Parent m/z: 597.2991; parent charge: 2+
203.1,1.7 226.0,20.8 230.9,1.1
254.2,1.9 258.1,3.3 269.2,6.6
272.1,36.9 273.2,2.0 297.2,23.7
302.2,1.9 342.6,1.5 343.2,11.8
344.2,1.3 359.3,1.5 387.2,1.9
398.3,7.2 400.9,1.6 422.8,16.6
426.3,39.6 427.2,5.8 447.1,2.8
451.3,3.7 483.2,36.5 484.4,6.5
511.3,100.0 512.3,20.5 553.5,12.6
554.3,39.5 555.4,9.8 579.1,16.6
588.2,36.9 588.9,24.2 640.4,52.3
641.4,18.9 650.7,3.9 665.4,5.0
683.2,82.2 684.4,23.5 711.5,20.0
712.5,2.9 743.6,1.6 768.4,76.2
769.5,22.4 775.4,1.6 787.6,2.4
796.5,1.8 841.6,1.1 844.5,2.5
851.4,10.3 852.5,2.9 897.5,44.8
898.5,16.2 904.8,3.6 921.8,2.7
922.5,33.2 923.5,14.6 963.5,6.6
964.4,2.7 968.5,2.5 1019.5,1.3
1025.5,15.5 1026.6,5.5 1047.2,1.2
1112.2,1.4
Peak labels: 511.3 (y5) | 683.2 (b8) | 768.4 (y8) | 640.4 (y6) | 897.5 (y9) | 426.3 (b5) | 554.3 (b7) | 272.1 (y2) | 588.2 (p-H2O++) | 483.2 (b6) | 922.5 (b11) | 297.2 (b4) | 684.4 (b8 isotope) | 769.5 (y8 isotope) | 226.0 (b3) | 512.3 (y5 isotope) | 711.5 (y7) | 641.4 (y6 isotope) | 898.5 (y9 isotope) | 1025.5 (y11) | 923.5 (b11 isotope) | 343.2 (y3) | 851.4 (b10) | 555.4 (b7 isotope) | 398.3 (a5) | 269.2 (a4) | 427.2 (b5 isotope) | 1026.6 (y11 isotope) | 665.4 (b8-H2O) | 852.5 (b10 isotope) | 712.5 (y7 isotope) | 968.5 (y10) | 254.2 (y2-H2O) | 1019.5 (b12)
Top candidate: (+26.02)-AAGAEGAEPAAPR [strong]
Precursor error: -0.0 ppm; Matched intensity: 86%; Organism: Homo sapiens; Precursor neutral mass: 1192.584 Da

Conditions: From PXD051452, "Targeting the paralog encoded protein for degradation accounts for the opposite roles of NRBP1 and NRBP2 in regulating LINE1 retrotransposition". Organism of origin: Homo sapiens. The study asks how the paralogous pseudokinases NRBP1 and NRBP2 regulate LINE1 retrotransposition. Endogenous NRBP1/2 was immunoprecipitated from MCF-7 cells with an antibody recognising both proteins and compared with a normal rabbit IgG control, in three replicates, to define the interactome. The sample: strain: MCF-7; material: cells; extract: immunoprecipitate, in-gel trypsin digest. The protease used was trypsin. Fragment tolerance: 0.5 m/z.